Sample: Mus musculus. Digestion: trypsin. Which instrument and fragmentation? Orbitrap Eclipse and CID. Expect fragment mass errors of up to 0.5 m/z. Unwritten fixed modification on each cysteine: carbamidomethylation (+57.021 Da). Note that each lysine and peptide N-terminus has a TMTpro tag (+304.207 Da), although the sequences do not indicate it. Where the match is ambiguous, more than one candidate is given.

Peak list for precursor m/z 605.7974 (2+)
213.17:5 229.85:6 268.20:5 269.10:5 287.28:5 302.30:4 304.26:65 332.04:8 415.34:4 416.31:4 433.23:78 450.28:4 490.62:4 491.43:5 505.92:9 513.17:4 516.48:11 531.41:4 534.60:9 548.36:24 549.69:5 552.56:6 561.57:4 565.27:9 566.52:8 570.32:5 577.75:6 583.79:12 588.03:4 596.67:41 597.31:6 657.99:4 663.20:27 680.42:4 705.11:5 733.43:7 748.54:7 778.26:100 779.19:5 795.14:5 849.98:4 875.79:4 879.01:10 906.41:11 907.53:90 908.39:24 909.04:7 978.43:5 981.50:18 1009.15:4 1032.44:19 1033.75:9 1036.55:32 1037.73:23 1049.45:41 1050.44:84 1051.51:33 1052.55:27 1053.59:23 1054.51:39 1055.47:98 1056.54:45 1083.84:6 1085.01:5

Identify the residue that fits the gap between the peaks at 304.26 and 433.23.
A gap of 128.97 fits glutamate (E), residue mass 129.04.

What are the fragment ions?
y2 = 304.26 | y3 = 433.23 | y4 = 548.36 | b6 = 907.53 | b7 = 1036.55 | y2-NH3 = 287.28 | y3-H2O = 415.34 | b3-H2O = 516.48 | parent-H2O(2+) = 596.67 | b6+i = 908.39 | b7+i = 1037.73

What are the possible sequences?
GTAEDEER
Posterior probability: 0.99
Runners-up: nothing close

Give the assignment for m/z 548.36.
m/z: 548.36 | Ion: y4 | Description: the last 4 residues (DEER), charge 1+

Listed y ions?
y2, y3 and y4.

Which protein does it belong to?
Carnosine N-methyltransferase (Carnmt1, Q80UY1), residues 44 to 51.

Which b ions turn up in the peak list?
b6 and b7.